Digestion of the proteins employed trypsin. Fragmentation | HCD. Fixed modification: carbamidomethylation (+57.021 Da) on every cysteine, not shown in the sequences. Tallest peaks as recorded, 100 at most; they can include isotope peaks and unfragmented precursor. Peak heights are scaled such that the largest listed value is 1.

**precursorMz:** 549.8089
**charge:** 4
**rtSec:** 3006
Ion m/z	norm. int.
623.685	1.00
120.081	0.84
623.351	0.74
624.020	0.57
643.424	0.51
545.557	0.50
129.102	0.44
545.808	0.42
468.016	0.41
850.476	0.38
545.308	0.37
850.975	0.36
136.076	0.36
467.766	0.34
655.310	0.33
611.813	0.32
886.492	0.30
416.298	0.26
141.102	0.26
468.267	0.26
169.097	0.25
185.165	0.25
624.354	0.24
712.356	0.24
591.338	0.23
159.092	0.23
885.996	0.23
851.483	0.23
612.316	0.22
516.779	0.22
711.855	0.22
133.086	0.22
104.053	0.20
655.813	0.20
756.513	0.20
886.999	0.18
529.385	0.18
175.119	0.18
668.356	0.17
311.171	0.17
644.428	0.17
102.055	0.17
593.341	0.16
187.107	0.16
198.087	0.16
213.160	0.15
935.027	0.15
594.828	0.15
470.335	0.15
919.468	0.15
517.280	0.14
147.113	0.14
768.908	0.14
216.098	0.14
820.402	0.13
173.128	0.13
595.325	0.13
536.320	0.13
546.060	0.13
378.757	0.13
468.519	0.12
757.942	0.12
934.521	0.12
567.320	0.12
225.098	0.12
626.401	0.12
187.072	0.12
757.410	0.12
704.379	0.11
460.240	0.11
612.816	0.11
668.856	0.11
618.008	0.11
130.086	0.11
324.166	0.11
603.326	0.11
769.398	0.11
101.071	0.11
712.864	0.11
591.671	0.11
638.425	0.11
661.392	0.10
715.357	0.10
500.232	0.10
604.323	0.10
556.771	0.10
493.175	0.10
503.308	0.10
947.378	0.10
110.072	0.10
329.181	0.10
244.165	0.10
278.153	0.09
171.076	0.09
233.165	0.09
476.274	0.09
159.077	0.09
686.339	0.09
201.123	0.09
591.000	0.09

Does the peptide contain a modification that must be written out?
No.

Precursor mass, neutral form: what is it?
By the relation M = (m/z − 1.00728) × 4, M is 2195.206 Da.

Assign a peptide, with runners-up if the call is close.
1. QSLPAWEERETILNLLRK (0.99)

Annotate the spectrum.
- a1, 101.071
- immonium E, 102.055
- y1-H2O, 129.102
- y1-NH3, 130.086
- y1, 147.113
- immonium W, 159.092
- b2-H2O, 198.087
- b2, 216.098
- b3-H2O, 311.171
- b3, 329.181
- y6++, 378.757
- y3, 416.298
- y15++++, 467.766
- y15++++ isotope, 468.016
- y15++++ 2nd isotope, 468.267
- y15++++ 3rd isotope, 468.519
- y4, 529.385
- p-H2O++++, 545.308
- p-NH3++++, 545.557
- p-NH3++++ isotope, 545.808
- p-NH3++++ 2nd isotope, 546.060
- y13+++, 567.320
- y14+++, 591.000
- y15+++, 623.351
- y15+++ isotope, 623.685
- y15+++ 2nd isotope, 624.020
- y15+++ 3rd isotope, 624.354
- y5-NH3, 626.401
- y5, 643.424
- y5 isotope, 644.428
- b11-H2O++, 655.310
- b11-H2O++ isotope, 655.813
- b12-H2O++, 711.855
- b12-H2O++ isotope, 712.356
- b12-H2O++ 2nd isotope, 712.864
- y6, 756.513
- y13++, 850.476
- y13++ isotope, 850.975
- y13++ 2nd isotope, 851.483
- y14++, 885.996
- y14++ isotope, 886.492
- y14++ 2nd isotope, 886.999
- y15++, 934.521
- y15++ isotope, 935.027